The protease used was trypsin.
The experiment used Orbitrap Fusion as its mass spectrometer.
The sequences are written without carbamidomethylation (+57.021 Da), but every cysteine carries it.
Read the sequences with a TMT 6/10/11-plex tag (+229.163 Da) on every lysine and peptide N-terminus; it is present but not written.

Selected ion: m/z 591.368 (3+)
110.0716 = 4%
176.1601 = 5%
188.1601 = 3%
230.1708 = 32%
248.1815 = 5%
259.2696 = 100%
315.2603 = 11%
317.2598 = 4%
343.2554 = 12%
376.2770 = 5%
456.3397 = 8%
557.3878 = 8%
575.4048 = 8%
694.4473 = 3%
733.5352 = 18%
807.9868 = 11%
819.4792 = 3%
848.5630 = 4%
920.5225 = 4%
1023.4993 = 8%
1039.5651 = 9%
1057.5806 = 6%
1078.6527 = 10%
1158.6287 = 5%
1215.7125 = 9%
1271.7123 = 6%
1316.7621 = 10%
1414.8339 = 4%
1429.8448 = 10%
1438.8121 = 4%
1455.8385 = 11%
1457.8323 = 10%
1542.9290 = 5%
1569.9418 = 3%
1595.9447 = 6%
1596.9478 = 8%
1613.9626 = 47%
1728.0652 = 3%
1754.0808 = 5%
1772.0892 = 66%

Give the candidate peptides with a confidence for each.
ILTHTEDKK
Est. probability: 0.99
Alternatives: -

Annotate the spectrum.
imm(H) at 110.0716; intact tag at 230.1708; a1 at 315.2603; b1 at 343.2554; y1 at 376.2770; b2 at 456.3397; b3 at 557.3878; b4 at 694.4473; y2 at 733.5352; y3 at 848.5630; b7 at 1039.5651; y5 at 1078.6527; y6 at 1215.7125; y7 at 1316.7621; y8 at 1429.8448; precursor at 1772.0892

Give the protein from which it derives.
ATP-dependent Clp protease proteolytic subunit (clpP, P80244), residues 189 to 197.

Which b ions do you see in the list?
b1, b2, b3, b4 and b7.

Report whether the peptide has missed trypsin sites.
Number missed: 1, directly after K8.